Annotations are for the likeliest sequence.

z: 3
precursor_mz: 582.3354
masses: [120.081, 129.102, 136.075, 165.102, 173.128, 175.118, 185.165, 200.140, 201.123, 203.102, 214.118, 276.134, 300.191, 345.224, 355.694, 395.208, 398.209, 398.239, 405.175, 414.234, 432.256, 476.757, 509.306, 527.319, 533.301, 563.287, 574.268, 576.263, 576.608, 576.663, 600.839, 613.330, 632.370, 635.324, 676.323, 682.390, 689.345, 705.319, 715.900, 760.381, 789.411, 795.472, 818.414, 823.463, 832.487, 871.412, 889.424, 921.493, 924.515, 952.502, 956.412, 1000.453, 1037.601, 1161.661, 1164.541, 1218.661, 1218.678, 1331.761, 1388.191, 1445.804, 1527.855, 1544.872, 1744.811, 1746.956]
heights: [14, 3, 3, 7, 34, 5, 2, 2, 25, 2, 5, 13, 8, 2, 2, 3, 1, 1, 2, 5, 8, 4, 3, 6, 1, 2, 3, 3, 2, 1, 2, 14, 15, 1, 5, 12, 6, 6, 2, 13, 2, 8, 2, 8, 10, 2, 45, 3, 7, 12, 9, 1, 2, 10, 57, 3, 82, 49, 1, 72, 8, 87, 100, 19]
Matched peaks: 175.118 is y1 +R, 345.224 is y3 +VA, 432.256 is y4 +S, 632.370 is y6 +SI, 832.487 is y8 +SI, 509.306 is y9²⁺ +K(+57.02), 1161.661 is y11 +GS, 1218.678 is y12 +G, 1331.761 is y13 +L, 1445.804 is y14 +N, 1544.872 is y15 +V, 201.123 is b2 +SL, 300.191 is b3 +V, 414.234 is b4 +N, 527.319 is b5 +L, 1527.855 is y15-NH3, 173.128 is a2, 576.663 is parent-NH3³⁺, 214.118 is int VN
ID: SLVNLGGSK(+57.02)SISISVAR - 0.75

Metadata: Organism: Mus musculus. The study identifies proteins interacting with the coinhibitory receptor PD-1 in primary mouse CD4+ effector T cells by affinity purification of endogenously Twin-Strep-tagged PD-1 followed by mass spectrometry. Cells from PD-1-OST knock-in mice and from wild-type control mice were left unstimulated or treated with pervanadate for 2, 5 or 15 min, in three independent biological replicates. Experimental condition: material: CD4+ effector T cells; extract: Strep-Tactin affinity purification of PD-1 complexes. The enzyme used for digestion was trypsin. Analysis was carried out on Orbitrap Fusion Lumos. Fragments with a clear isotope pattern were recalculated as singly charged ions.